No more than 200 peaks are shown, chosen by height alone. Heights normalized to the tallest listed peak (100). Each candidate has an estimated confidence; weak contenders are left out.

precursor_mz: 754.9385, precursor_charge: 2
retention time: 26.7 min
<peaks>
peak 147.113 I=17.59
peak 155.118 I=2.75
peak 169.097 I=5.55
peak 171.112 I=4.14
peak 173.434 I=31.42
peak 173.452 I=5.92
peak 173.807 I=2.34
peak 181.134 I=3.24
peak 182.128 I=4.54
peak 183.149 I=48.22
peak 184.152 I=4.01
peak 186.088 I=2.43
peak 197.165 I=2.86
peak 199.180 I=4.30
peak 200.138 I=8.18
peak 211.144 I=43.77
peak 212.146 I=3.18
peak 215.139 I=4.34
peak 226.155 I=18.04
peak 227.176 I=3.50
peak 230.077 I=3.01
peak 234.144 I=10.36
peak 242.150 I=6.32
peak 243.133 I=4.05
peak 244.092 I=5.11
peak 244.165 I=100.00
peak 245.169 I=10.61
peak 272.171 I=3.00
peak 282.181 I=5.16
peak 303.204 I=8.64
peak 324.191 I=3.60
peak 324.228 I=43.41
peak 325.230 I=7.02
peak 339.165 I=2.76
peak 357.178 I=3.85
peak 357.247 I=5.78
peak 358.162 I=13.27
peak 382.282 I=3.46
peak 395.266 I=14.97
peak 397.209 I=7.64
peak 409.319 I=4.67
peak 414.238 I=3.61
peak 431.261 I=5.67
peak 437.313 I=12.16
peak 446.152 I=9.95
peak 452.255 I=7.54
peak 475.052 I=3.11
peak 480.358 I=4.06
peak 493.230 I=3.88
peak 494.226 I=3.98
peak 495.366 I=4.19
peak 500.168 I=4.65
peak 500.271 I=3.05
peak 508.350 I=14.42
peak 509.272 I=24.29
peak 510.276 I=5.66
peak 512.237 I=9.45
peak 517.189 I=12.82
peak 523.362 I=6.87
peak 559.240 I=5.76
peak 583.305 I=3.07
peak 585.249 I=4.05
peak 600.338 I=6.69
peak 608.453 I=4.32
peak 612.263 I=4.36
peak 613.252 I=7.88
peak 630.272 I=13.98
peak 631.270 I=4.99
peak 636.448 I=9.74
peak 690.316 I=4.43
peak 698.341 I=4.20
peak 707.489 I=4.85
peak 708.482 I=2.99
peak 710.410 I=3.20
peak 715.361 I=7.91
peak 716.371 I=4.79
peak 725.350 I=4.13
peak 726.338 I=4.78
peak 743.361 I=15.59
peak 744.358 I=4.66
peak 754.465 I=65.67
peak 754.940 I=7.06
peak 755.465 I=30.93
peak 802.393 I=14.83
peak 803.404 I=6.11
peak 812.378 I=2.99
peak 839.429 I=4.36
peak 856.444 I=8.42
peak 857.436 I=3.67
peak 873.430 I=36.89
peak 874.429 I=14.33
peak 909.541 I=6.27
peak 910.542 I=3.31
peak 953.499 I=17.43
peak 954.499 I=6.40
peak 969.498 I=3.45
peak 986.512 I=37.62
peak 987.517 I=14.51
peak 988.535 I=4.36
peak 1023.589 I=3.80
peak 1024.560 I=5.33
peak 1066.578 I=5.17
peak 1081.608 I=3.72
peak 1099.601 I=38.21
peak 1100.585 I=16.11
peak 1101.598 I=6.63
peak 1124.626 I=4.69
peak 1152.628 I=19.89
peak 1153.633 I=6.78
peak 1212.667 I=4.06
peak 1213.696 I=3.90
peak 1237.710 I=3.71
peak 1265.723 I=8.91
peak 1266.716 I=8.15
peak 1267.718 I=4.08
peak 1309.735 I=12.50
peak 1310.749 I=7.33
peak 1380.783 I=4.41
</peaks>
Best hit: KAPILLASDNEIPK
Conf.: 99%
Other candidates: none found
PTMs: none
Elemental formula: C68H117N17O21
Calculated mass: 1507.8610 Da
Precursor error: +1.0 ppm
Intensity explained: 50%
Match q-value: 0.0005
Precursor neutral mass: 1507.862 Da
Assigned peaks: 147.113: y_1; 182.128: b_2-H2O; 200.138: b_2; 226.155: y_2-H2O; 244.165: y_2; 245.169: y_2 13C; 282.181: internal API; 324.228: internal PIL; 325.230: internal PIL 13C; 339.165: internal NEI-H2O; 357.178: internal NEI; 357.247: y_3; 395.266: internal APIL; 437.313: internal PILL; 446.152: internal SDNE; 495.366: a_5; 508.350: internal PILLA; 523.362: b_5; 583.305: y_5-NH3; 600.338: y_5; 608.453: a_6; 636.448: b_6; 698.341: y_6-NH3; 707.489: b_7; 715.361: y_6; 716.371: y_6 13C; 754.940: p++; 802.393: y_7; 873.430: y_8; 874.429: y_8 13C; 909.541: b_9; 910.542: b_9 13C; 969.498: y_9-NH3; 986.512: y_9; 987.517: y_9 13C; 1023.589: b_10; 1081.608: y_10-H2O; 1099.601: y_10; 1124.626: a_11; 1152.628: b_11; 1153.633: b_11 13C; 1212.667: y_11; 1237.710: a_12; 1265.723: b_12; 1266.716: b_12 13C; 1267.718: b_12 13C2; 1309.735: y_12; 1310.749: y_12 13C; 1380.783: y_13

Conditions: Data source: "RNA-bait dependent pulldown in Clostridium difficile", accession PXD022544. Taxon: Clostridioides difficile 630. Sample details: strain: 630; material: cell lysate; extract: RNA-bait pull-down eluate (streptavidin beads). The peptides come from proteins digested with trypsin. MS instrument: Orbitrap Fusion | fragmentation: HCD.